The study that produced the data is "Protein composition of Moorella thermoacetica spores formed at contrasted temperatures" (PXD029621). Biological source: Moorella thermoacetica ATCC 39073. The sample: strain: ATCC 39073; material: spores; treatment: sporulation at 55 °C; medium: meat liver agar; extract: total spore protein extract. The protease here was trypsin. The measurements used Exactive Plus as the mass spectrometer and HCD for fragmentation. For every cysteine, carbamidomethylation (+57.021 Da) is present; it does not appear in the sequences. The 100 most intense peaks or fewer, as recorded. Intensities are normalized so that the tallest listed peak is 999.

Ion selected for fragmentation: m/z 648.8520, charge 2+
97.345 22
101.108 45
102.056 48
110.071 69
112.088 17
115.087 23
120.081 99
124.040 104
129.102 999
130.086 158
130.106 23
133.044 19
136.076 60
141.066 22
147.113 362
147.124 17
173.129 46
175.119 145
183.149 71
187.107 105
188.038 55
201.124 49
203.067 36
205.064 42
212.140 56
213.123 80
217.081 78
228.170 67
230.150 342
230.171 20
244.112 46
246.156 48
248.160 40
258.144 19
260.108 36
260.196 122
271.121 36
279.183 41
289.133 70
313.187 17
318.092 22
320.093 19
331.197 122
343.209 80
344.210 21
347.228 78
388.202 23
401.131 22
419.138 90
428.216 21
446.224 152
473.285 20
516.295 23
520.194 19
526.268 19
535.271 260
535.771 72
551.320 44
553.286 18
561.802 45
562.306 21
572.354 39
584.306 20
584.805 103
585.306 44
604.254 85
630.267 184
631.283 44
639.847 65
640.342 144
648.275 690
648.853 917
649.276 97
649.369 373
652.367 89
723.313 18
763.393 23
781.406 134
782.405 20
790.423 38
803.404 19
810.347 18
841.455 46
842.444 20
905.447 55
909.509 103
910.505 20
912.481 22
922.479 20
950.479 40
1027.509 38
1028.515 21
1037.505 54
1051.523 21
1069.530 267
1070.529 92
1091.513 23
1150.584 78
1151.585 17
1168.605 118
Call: KVCKETGFSLK
Assignment confidence: very strong, 99%
Mass error: -1.0 ppm
Intensity explained: 53%
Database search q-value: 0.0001
Precursor neutral mass: 1295.689 Da
Annotation: 101.108 is a1; 102.056 is imm. E; 120.081 is imm. F; 129.102 is y1-H2O; 130.086 is y1-NH3; 130.106 is y1-H2O isotope; 133.044 is imm. C(cam); 147.113 is y1; 228.170 is b2; 260.196 is y2; 347.228 is y3; 388.202 is b3; 516.295 is b4; 526.268 is y9-H2O++; 535.271 is y9++; 535.771 is y9++ isotope; 551.320 is y5; 584.805 is y10++; 585.306 is y10++ isotope; 639.847 is precursor-H2O++; 640.342 is precursor-NH3++; 648.853 is precursor++; 652.367 is y6; 763.393 is y7-H2O; 781.406 is y7; 782.405 is y7 isotope; 803.404 is b7; 909.509 is y8; 910.505 is y8 isotope; 922.479 is a8; 950.479 is b8; 1037.505 is b9; 1051.523 is y9-H2O; 1069.530 is y9; 1070.529 is y9 isotope; 1150.584 is b10; 1151.585 is b10 isotope; 1168.605 is y10
Likely co-fragmented peptide: GM(+15.99)DADAM(+15.99)VQVAR [z=2] - 175.119 is y1; 205.064 is b2; 246.156 is y2; 320.093 is b3; 473.285 is y4; 572.354 is y5; 790.423 is y7; 905.447 is y8; 1091.513 is y10